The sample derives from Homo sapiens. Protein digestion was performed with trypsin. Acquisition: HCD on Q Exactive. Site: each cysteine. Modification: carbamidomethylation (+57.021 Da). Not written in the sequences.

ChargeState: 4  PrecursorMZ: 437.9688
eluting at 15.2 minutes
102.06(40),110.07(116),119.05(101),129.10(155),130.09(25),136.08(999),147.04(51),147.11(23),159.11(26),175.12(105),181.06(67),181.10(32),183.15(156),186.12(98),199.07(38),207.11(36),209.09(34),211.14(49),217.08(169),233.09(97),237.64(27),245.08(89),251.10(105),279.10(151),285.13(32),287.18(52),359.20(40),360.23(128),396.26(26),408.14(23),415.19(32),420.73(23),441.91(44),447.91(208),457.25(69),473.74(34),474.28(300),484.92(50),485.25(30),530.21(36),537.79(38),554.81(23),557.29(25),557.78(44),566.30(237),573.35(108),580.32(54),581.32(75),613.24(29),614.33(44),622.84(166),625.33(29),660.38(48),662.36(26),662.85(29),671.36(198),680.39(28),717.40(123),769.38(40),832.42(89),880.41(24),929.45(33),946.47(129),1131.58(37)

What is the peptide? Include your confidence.
YDEPLGKNDGSVNGKR
How sure: 0.99

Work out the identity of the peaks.
E immonium	102.06
Y immonium	136.08
y1	175.12
int PL-CO	183.15
int GK	186.12
int PL	211.14
int DE-CO	217.08
y4^2	237.64
int DE	245.08
a2	251.10
b2	279.10
y5^2	287.18
y7^2	359.20
y3	360.23
int PLGK	396.26
b3	408.14
int GKND	415.19
y13^3	447.91
y4-NH3	457.25
y9^2	473.74
y4	474.28
y10^2	537.79
y11-H2O^2	557.29
y11-NH3^2	557.78
y11^2	566.30
y5	573.35
y12-NH3^2	614.33
y12^2	622.84
int PLGKND	625.33
y6	660.38
y13-H2O^2	662.36
y13-NH3^2	662.85
y13^2	671.36
y7	717.40
y8	832.42
y9-NH3	929.45
y9	946.47
y11	1131.58

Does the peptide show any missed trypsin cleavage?
Missed cleavages: 2; C-terminal to K7 and K15.

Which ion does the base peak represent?
Ion Y immonium is the peak at m/z 136.08: the immonium ion of tyrosine.

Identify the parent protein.
Tubulin-folding cofactor B (TBCB, Q99426), residues 197 to 212.